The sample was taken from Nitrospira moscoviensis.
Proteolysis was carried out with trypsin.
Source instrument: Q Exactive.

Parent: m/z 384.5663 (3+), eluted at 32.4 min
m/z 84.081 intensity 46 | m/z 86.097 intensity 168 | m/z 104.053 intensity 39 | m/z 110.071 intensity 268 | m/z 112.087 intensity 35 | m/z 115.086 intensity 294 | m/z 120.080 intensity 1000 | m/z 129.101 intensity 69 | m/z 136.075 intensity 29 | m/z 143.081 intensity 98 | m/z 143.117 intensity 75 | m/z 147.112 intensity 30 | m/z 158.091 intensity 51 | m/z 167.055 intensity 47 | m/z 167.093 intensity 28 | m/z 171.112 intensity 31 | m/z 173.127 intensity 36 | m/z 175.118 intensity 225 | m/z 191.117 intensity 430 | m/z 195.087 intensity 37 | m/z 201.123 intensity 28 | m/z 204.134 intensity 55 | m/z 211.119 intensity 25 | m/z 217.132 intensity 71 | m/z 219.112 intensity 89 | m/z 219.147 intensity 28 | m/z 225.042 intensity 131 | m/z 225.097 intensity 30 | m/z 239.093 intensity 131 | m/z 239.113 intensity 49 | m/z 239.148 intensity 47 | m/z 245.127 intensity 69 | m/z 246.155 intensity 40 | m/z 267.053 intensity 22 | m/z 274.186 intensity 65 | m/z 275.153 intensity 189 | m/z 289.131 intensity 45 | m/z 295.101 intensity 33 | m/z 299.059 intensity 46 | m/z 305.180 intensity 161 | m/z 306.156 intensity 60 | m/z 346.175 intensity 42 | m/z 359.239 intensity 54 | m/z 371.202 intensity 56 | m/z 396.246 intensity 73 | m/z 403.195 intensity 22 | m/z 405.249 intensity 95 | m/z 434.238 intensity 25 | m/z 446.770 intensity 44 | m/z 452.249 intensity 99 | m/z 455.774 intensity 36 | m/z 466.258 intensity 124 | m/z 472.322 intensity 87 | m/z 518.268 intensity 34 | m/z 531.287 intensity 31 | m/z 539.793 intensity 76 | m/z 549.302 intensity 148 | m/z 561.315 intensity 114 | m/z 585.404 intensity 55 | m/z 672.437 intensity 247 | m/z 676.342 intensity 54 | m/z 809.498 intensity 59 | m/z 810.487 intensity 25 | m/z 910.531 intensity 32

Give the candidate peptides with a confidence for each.
1. AAVTHSLLLAR (confidence 99%)

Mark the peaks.
imm. L/I 86.097; imm. H 110.071; imm. R-NH3 112.087; a2 115.086; b2 143.081; y1-NH3 158.091; y1 175.118; y2 246.155; y3 359.239; y7-H2O^2+ 396.246; y7^2+ 405.249; y8-H2O^2+ 446.770; y8^2+ 455.774; y4 472.322; y5 585.404; y6 672.437; y7 809.498

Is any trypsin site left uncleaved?
No.